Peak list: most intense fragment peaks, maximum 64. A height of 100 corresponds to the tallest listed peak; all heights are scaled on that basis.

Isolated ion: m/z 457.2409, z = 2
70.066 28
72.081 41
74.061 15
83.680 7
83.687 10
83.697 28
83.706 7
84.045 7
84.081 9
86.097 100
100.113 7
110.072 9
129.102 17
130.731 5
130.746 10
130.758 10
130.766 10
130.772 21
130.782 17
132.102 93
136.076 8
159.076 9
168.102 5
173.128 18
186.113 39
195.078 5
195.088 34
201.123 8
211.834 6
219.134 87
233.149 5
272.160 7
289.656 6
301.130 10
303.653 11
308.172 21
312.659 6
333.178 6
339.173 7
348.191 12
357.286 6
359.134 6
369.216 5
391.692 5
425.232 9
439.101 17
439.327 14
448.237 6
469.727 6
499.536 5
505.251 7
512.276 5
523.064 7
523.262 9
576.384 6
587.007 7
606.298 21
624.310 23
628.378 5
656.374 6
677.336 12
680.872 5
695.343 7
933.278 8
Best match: GHLSQTASL (prob. 99%)
Modified residues: none
Formula: C38H64N12O14
Theoretical neutral mass: 912.4665 Da
Mass error: +0.8 ppm
Matched intensity: 50%
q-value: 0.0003
Protein: Exocyst complex component 2 (EXOC2, Q96KP1)
Residues: 419-427
Species: Homo sapiens
Measured neutral mass: 912.467 Da
Residues the ladder does not order: G1-H2, S4-Q5
Assignments: 74.061 (T immonium), 84.045 (Q-NH3 immonium), 86.097 (L/I immonium), 110.072 (H immonium), 132.102 (y1), 159.076 (internal AS), 195.088 (b2), 201.123 (y2-H2O), 219.134 (y2), 272.160 (y3-H2O), 303.653 (b6-H2O 2+), 308.172 (b3), 312.659 (b6 2+), 339.173 (b7-H2O 2+), 391.692 (b8 2+), 448.237 (precursor-H2O 2+), 505.251 (b5-H2O), 523.262 (b5), 624.310 (b6), 677.336 (b7-H2O), 695.343 (b7)

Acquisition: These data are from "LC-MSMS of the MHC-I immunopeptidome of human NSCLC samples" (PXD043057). Organism of origin: Homo sapiens. Sample conditions: material: lung tumor tissue; clinical group: non-small cell lung carcinoma; extract: MHC class I immunoprecipitation (W6/32), eluted peptides. These peptides were analyzed without prior protease digestion. The mass spectrometer used for acquisition was orbitrap.